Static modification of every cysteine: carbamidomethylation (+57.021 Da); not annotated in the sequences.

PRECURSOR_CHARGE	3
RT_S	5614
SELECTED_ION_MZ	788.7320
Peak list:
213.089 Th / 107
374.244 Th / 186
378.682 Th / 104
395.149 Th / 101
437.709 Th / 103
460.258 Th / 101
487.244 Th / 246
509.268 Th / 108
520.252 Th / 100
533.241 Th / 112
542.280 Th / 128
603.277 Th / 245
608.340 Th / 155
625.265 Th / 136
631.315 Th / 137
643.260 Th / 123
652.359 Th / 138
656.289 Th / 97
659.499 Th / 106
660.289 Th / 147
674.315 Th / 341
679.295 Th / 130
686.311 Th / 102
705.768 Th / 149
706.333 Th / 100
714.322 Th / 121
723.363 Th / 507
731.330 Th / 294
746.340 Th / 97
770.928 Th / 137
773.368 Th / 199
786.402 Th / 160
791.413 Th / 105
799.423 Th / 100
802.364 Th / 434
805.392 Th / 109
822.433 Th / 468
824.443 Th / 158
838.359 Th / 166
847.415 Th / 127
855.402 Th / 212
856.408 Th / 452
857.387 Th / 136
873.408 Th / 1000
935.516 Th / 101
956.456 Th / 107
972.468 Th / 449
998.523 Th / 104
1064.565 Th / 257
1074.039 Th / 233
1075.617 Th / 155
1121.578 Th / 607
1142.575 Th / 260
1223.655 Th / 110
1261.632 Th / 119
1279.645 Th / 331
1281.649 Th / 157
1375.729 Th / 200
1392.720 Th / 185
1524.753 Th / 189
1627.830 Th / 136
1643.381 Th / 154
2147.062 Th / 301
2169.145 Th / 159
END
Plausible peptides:
- QAPDFTAAAVLGTGEIVDAYNLK: 0.99
PTMs: none
Elemental formula: C106H166N26O35
Mass error: -11.3 ppm
Share of listed intensity explained: 58%
Residues whose order the peaks leave open: Q1-T6, A19-Y20, N21-K23
Fragment ions:
873.408 → b9
1121.578 → y10
723.363 → y6
822.433 → y7
972.468 → b10
802.364 → b8
1279.645 → y12
2147.062 → y21-H2O
731.330 → b7
1142.575 → b12
1064.565 → y9
603.277 → int(PDFTAA)
1074.039 → y21-H2O^2
855.402 → b9-H2O
1375.729 → y13-NH3
1524.753 → b16-H2O
374.244 → y3
1392.720 → y13
608.340 → y5
660.289 → b6
631.315 → y12-H2O^2
643.260 → b6-NH3
1261.632 → y12-H2O
805.392 → y7-NH3
395.149 → b4-NH3
935.516 → y8
706.333 → y6-NH3

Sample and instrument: Protease for the digest: trypsin. MS instrument: timsTOF Pro.